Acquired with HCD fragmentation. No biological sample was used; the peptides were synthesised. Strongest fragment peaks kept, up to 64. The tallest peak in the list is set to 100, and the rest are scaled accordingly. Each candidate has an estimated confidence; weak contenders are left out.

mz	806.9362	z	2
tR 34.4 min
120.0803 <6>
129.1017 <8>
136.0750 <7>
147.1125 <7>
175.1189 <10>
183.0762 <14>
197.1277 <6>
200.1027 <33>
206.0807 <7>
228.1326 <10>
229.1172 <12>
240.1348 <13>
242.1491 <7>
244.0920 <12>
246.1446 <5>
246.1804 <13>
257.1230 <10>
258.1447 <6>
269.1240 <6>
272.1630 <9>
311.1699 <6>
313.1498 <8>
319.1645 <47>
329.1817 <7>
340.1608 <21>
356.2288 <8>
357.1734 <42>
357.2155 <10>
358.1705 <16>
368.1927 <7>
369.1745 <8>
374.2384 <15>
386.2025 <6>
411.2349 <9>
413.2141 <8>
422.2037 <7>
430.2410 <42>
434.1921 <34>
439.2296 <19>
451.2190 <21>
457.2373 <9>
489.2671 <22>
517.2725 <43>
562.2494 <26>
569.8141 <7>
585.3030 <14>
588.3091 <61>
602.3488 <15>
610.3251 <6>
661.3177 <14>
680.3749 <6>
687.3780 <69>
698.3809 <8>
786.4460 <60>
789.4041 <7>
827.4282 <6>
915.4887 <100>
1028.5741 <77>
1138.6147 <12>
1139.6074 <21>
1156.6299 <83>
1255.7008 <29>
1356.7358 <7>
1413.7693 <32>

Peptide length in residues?
Residue count: 16.

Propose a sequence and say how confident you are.
AQGTVQLEVVASPASR, 99%

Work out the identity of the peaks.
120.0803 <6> ?
129.1017 <8> ?
136.0750 <7> ?
147.1125 <7> ?
175.1189 <10> y1
183.0762 <14> b2-NH3
197.1277 <6> ?
200.1027 <33> b2
206.0807 <7> ?
228.1326 <10> internal-VQ
229.1172 <12> internal-EV
240.1348 <13> internal-GTV-H2O
242.1491 <7> internal-QL
244.0920 <12> ?
246.1446 <5> ?
246.1804 <13> ?
257.1230 <10> b3
258.1447 <6> internal-GTV
269.1240 <6> ?
272.1630 <9> ?
311.1699 <6> internal-TVQ-H2O
313.1498 <8> ?
319.1645 <47> ?
329.1817 <7> internal-TVQ
340.1608 <21> b4-H2O
356.2288 <8> ?
357.1734 <42> ?
357.2155 <10> internal-VVAS
358.1705 <16> b4
368.1927 <7> ?
369.1745 <8> ?
374.2384 <15> ?
386.2025 <6> internal-QGTV
411.2349 <9> ?
413.2141 <8> y4-NH3
422.2037 <7> ?
430.2410 <42> y4
434.1921 <34> ?
439.2296 <19> b5-H2O
451.2190 <21> ?
457.2373 <9> b5
489.2671 <22> ?
517.2725 <43> y5
562.2494 <26> ?
569.8141 <7> y11-H2O 2+
585.3030 <14> b6
588.3091 <61> y6
602.3488 <15> ?
610.3251 <6> ?
661.3177 <14> ?
680.3749 <6> b7-H2O
687.3780 <69> y7
698.3809 <8> b7
786.4460 <60> y8
789.4041 <7> ?
827.4282 <6> b8
915.4887 <100> y9
1028.5741 <77> y10
1138.6147 <12> y11-H2O
1139.6074 <21> y11-NH3
1156.6299 <83> y11
1255.7008 <29> y12
1356.7358 <7> y13
1413.7693 <32> y14

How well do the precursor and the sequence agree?
A theoretical m/z of 806.9363 puts the error at -0.1 ppm.

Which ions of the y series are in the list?
y1, y4, y5, y6, y7, y8, y9, y10, y11, y12, y13 and y14.

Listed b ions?
b2, b3, b4, b5, b6, b7 and b8.